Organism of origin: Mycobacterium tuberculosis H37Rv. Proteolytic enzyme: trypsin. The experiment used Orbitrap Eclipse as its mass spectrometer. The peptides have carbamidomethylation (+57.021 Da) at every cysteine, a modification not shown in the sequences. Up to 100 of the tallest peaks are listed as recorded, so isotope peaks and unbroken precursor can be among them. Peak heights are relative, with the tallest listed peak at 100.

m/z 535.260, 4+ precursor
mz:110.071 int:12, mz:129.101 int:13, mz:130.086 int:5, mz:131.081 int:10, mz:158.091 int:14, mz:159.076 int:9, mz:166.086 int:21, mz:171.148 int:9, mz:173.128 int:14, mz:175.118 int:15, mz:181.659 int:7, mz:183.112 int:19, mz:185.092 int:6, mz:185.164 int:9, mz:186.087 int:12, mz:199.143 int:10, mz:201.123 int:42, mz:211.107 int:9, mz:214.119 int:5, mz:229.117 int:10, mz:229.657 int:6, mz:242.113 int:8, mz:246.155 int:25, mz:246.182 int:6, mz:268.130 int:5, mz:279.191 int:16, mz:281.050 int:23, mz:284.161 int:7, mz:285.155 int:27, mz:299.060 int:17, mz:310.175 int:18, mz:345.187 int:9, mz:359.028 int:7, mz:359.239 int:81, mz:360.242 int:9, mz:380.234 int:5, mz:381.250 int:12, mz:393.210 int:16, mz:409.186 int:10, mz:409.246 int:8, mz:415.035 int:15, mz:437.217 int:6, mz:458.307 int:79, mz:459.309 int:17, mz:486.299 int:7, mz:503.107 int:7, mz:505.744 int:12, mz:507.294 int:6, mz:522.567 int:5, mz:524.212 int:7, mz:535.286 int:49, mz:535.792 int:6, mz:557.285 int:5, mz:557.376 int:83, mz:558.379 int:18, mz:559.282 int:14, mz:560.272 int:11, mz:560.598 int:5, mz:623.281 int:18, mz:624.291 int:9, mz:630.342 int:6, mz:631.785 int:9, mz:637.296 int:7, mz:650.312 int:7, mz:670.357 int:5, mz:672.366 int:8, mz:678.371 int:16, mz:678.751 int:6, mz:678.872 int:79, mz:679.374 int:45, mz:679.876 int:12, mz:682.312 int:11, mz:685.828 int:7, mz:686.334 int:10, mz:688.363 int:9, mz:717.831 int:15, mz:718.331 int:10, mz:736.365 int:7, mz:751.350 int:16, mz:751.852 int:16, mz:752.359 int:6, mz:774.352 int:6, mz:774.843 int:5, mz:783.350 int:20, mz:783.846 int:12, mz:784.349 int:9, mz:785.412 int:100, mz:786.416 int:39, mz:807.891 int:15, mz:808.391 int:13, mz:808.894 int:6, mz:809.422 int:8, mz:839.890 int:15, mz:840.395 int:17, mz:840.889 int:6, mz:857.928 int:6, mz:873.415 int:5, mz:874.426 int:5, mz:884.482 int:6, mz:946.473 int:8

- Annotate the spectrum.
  {"110.071": "immonium H", "131.081": "a2", "158.091": "y1-NH3", "159.076": "b2", "175.118": "y1", "242.113": "b3-H2O", "345.187": "y3-CH4SO", "409.186": "y3", "437.217": "y7²⁺", "505.744": "y8²⁺", "522.567": "y13³⁺", "524.212": "y4", "559.282": "y5-CH4SO", "623.281": "y5", "631.785": "y10²⁺", "650.312": "y11-CH4SO²⁺", "672.366": "y6-CH4SO", "682.312": "y11²⁺", "685.828": "y12-CH4SO²⁺", "686.334": "y12-CH4SO²⁺+i", "717.831": "y12²⁺", "718.331": "y12²⁺+i", "736.365": "y6", "751.350": "y13-CH4SO²⁺", "751.852": "y13-CH4SO²⁺+i", "752.359": "y13-CH4SO²⁺+2i", "774.352": "y13-H2O²⁺", "774.843": "y13-NH3²⁺", "783.350": "y13²⁺", "783.846": "y13²⁺+i", "784.349": "y13²⁺+2i", "807.891": "y14-CH4SO²⁺", "808.391": "y14-CH4SO²⁺+i", "808.894": "y14-CH4SO²⁺+2i", "809.422": "y7-CH4SO", "839.890": "y14²⁺", "840.395": "y14²⁺+i", "873.415": "y7", "874.426": "y7+i"}

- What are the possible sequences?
  TGTTVLMATHDHHIVDSM[Oxidation]R (0.99)
Likely also present: NAVPSDLTPR, charge 2, m/z 535.29; its peaks: b2 186.087, b3 285.155, y4 486.299, y6 688.363, y7 785.412, y8 884.482